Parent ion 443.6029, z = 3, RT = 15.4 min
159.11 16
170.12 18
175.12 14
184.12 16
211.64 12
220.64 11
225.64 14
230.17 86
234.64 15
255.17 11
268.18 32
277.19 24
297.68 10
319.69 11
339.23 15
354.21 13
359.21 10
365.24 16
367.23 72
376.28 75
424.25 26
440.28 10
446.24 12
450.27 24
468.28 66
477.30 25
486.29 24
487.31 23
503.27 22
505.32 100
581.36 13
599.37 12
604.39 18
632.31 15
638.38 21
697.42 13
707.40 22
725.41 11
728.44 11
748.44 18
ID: (+229.16)-HTLGSVEK(+229.16)
Match confidence: confident, 99%
Modifications: a TMT 6/10/11-plex tag on the N-terminus and a TMT 6/10/11-plex tag on K8 | Chemical formula: C53[13C]8H103N13[15N]2O17 | Mass error: +0.2 ppm | Matched intensity: 67% | Backbone bonds with an ion: 7 of 7 | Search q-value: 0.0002 | From protein: TBC1 domain family, member 10b (Predicted) (Tbc1d10b, A6I9M3) | Protein positions: 545-552 | Protein's organism: Rattus norvegicus | Stretches of unproven order: none
Peak labels: 184.12 = b1(2+); 225.64 = b2-H2O(2+); 230.17 = whole tag; 234.64 = b2(2+); 319.69 = b4(2+); 339.23 = a1; 354.21 = b5-H2O(2+); 367.23 = b1; 376.28 = y1; 440.28 = a2; 450.27 = b2-H2O; 468.28 = b2; 487.31 = y2-H2O; 505.32 = y2; 581.36 = b3; 604.39 = y3; 638.38 = b4; 697.42 = a5; 707.40 = b5-H2O; 725.41 = b5; 748.44 = y5

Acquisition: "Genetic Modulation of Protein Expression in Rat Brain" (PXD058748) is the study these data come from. The material is from Rattus norvegicus. Sample conditions: material: whole brain. Digestion enzyme: trypsin. Note that the data were acquired on Orbitrap Fusion with HCD fragmentation.